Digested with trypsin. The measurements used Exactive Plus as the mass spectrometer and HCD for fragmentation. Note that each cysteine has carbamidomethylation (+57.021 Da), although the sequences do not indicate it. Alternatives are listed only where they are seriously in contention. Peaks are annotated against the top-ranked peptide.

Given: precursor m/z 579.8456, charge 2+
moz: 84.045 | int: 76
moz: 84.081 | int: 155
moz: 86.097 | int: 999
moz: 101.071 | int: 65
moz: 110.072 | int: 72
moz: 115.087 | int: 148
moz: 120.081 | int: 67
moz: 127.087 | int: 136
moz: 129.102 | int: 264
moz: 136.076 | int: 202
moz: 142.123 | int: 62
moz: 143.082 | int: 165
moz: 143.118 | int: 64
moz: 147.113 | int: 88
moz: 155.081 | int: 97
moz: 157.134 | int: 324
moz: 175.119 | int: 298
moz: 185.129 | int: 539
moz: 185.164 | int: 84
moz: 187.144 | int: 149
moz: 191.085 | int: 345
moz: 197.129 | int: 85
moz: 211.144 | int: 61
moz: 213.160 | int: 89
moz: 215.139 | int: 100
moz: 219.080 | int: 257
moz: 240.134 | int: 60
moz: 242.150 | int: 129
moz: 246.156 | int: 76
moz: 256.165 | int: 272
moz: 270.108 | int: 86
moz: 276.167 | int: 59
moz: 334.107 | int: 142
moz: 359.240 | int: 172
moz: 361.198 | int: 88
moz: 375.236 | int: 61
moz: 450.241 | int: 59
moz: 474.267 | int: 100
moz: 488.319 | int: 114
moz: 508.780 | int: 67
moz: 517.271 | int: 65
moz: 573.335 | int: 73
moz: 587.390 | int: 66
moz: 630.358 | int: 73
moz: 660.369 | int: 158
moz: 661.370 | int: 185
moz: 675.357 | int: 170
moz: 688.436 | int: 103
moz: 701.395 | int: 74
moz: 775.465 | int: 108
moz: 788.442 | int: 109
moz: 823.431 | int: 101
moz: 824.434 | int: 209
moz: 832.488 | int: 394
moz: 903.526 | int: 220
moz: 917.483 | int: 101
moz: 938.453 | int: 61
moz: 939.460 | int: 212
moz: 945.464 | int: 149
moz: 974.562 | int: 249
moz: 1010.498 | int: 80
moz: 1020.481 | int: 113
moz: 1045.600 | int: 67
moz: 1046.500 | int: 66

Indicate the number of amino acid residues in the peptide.
Peptide length = 12 residues.

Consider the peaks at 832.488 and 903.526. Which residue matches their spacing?
The match is alanine (A): gap 71.038, residue mass 71.037.

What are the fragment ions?
175.12 y1 +R; 276.17 y2 +T; 375.24 y3 +V; 488.32 y4 +L; 587.39 y5 +V; 688.44 y6 +T; 775.47 y7 +S; 832.49 y8 +G; 903.53 y9 +A; 974.56 y10 +A; 1045.60 y11 +A; 185.13 b2 +LA; 256.17 b3 +A; 157.13 a2; 86.10 L/I immonium

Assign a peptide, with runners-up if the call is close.
LAAAGSTVLVTR
How sure: very strong
Apparently also in the isolation window: M[+15.9949]ADYSVDIAR, 2+, precursor 578.77. Ions: 219.08 b2; 246.16 y2; 334.11 b3; 359.24 y3; 474.27 y4; 573.34 y5; 660.37 y6; 823.43 y7; 938.45 y8